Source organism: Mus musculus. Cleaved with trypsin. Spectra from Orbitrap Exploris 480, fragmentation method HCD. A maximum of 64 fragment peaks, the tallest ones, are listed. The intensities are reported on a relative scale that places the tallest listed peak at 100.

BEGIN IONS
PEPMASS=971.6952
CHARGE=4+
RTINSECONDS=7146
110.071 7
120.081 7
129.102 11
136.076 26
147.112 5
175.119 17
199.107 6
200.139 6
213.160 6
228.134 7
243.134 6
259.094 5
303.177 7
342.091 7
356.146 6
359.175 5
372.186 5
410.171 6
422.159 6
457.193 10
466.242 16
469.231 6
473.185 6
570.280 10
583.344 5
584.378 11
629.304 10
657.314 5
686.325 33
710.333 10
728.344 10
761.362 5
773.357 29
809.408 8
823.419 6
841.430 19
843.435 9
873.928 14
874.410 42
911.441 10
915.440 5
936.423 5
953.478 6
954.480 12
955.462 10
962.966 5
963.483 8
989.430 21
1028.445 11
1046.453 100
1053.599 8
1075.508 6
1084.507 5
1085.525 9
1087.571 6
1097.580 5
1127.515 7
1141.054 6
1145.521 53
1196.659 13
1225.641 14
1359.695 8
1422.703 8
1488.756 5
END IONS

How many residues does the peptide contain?
Residue count: 34.

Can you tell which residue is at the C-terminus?
Arginine, symbol R.

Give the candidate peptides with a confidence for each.
TPEELSAIKQVYEEEYGSNLEDDVVGDTSGYYQR
Certainty: 0.99

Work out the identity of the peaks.
175.119 is y1, 303.177 is y2, 466.242 is y3, 629.304 is y4, 686.325 is y5, 773.357 is y6, 874.410 is y7, 989.430 is y8, 1046.453 is y9, 1145.521 is y10, 199.107 is b2, 457.193 is b4, 570.280 is b5, 657.314 is b6, 728.344 is b7, 841.430 is b8, 1097.580 is b10, 1196.659 is b11, 1488.756 is b13, 809.408 is b14(2+), 873.928 is b15(2+), 955.462 is b16(2+), 1084.507 is b19(2+), 1141.054 is b20(2+), 1028.445 is y9-H2O, 1127.515 is y10-H2O, 710.333 is b7-H2O, 823.419 is b8-H2O, 1075.508 is b19-H2O(2+), 200.139 is int QV-CO, 228.134 is int QV, 243.134 is int EL, 259.094 is int EE, 356.146 is int PEE, 372.186 is int GSNL, 422.159 is int YEE, 469.231 is int PEEL, 473.185 is int LEDD, 136.076 is Y immonium